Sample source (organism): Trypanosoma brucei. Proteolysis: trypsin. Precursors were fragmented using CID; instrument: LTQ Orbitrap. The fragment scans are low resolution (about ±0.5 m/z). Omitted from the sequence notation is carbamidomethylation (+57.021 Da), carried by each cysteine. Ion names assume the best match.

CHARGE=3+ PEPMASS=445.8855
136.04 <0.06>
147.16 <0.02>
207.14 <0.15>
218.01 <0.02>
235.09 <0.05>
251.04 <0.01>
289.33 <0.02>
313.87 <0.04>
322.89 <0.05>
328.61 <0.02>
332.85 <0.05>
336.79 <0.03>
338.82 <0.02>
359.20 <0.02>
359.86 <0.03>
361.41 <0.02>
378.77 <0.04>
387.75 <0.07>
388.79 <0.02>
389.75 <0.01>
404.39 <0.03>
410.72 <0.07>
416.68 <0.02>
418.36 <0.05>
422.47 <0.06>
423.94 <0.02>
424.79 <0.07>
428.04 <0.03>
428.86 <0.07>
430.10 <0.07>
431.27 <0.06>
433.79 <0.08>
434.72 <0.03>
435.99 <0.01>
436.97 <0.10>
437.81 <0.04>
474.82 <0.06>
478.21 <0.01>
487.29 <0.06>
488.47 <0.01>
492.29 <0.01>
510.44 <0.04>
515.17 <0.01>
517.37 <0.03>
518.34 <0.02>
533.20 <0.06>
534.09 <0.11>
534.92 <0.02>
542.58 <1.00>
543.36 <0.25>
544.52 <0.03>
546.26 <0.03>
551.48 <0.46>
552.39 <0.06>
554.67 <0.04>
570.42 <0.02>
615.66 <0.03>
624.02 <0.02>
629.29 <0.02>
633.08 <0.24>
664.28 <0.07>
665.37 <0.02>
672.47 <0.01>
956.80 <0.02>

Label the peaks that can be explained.
y5 517.37
y6 664.28
y6 2+ 332.85
y9 2+ 487.29
y10 2+ 551.48
y11 2+ 633.08
b2 235.09
b6 2+ 336.79
b8 2+ 474.82
y10-H2O 2+ 542.58
a2 207.14
imm. Y 136.04
y6 iso1 665.37

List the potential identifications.
1. AYQHTAM[Oxidation]EVAAK - 99%

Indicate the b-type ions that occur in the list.
b2, b6 and b8.

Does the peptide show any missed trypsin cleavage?
It has none.

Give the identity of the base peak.
The ion y10-H2O 2+ accounts for m/z 542.58: the last 10 residues (QHTAMEVAAK), charge 2+ after loss of water.

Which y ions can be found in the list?
y5, y6, y9, y10 and y11.